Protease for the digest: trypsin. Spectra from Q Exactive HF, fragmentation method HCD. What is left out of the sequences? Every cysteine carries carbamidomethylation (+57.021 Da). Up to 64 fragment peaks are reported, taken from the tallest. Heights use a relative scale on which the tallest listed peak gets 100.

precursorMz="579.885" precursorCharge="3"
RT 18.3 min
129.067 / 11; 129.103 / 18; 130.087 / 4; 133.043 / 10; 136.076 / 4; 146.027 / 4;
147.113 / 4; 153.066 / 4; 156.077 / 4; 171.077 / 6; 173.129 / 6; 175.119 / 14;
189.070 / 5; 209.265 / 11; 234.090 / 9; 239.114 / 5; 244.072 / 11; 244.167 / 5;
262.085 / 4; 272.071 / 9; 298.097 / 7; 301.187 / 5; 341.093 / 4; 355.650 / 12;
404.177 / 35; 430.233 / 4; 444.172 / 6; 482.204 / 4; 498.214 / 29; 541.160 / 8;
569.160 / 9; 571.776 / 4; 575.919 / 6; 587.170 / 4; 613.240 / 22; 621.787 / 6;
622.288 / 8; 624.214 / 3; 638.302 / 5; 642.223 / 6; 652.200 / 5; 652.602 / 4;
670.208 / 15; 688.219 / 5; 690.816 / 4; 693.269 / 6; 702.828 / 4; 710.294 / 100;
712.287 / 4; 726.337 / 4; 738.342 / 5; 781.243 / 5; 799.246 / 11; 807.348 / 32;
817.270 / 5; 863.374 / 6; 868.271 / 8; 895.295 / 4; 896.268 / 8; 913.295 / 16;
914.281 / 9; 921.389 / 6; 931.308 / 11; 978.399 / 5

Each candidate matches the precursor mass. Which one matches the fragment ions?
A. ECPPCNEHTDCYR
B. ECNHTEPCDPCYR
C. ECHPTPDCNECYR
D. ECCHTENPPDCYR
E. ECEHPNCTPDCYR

Answer: D, ECCHTENPPDCYR. Series b and y, matched ions: 3 for A, 5 for B, 2 for C, 12 for D and 5 for E.

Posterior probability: 99%
Annotated peaks: immonium C(cam) = 133.04; immonium Y = 136.08; y1 = 175.12; int HT = 239.11; a2 = 262.09; b2-H2O = 272.07; int CH = 298.10; y5^2 = 355.65; y6^2 = 404.18; y3 = 498.21; b4-H2O = 569.16; b4 = 587.17; y4 = 613.24; b5-H2O = 670.21; b5 = 688.22; y5-NH3 = 693.27; y5 = 710.29; b6-H2O = 799.25; y6 = 807.35; b6 = 817.27; b7-H2O = 913.30; b7-NH3 = 914.28; y7 = 921.39; b7 = 931.31